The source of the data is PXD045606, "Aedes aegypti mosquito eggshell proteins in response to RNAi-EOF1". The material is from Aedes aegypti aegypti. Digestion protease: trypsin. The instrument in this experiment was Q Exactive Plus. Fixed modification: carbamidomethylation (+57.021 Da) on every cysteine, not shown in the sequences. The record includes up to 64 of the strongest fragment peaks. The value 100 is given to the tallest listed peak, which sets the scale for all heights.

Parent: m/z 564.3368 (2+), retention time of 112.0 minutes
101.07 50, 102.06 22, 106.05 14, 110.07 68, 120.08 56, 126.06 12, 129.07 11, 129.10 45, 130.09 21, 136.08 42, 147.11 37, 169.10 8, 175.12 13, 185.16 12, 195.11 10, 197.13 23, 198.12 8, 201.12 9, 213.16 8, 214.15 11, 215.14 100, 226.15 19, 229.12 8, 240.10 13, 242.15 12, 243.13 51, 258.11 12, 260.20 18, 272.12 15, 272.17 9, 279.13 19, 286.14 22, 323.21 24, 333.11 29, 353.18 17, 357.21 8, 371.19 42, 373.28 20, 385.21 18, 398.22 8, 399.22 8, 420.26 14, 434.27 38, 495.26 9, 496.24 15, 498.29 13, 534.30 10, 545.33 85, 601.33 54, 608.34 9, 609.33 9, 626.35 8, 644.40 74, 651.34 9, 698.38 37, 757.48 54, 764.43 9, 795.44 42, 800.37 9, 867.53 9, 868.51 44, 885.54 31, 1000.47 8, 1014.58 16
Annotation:
147.11 → y1
260.20 → y2
373.28 → y3
545.33 → y5
644.40 → y6
757.48 → y7
885.54 → y8
1014.58 → y9
243.13 → b2
371.19 → b3
129.10 → y1-18
130.09 → y1-17
867.53 → y8-18
868.51 → y8-17
434.27 → y8-18(2+)
353.18 → b3-18
215.14 → a2
185.16 → LV-28 internal
201.12 → DL-28 internal
213.16 → LV internal
214.15 → QL-28 internal
229.12 → DL internal
240.10 → EQ-18 internal
242.15 → QL internal
258.11 → EQ internal
272.12 → VGD internal
286.14 → GDL internal
385.21 → LVGD internal
399.22 → GDLI internal
101.07 → imm. Q
102.06 → imm. E
Best hit: LEQLVGDLIK (99%)
PTMs: none | Formula: C51H90N12O16 | Precursor mass error: -0.6 ppm | Share of listed intensity explained: 59% | Observed mass: 1126.659 Da | Stretches of unproven order: G6-D7